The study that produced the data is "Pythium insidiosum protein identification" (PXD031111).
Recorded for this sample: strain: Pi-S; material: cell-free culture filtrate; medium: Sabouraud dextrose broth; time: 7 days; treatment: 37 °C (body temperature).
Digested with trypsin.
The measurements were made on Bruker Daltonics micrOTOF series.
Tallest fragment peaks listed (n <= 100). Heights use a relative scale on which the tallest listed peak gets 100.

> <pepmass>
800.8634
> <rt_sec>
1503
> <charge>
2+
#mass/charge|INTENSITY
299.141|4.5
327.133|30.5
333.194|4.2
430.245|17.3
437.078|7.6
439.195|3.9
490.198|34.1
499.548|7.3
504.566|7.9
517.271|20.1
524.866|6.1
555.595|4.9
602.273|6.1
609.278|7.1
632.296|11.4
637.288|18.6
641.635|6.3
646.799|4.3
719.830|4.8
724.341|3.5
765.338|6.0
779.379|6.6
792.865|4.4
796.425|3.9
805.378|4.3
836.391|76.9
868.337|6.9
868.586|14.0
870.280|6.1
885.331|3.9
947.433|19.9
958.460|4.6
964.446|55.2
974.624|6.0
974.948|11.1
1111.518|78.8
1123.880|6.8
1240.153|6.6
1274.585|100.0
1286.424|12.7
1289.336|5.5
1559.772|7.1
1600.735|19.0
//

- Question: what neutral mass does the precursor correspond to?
  The value is 1599.712 Da, the product of (m/z − 1.00728) and 2.

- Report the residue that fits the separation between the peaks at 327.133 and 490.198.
  The gap comes to 163.065. The residue that fits is tyrosine (Y), residue mass 163.063.

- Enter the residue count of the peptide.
  Length: 12 residues.

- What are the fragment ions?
  y(2) +WK 333.194 | y(3) +P 430.245 | y(4) +S 517.271 | y(5) +D 632.296 | y(6) +F 779.379 | y(7) +G 836.391 | y(8) +Q 964.446 | y(9) +F 1111.518 | y(10) +Y 1274.585 | b(2) +YY 327.133 | b(3) +Y 490.198 | b(5) +FQ 765.338 | y(8)-NH3 947.433 | a(2) 299.141 | int(YFQ) 439.195

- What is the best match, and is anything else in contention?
  1. YYYFQGFDSPWK (very strong)

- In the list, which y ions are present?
  y2, y3, y4, y5, y6, y7, y8, y9 and y10.

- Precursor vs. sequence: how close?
  By calculation the m/z is 800.8590, which means an error of +5.5 ppm.

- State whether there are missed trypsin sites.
  No, none.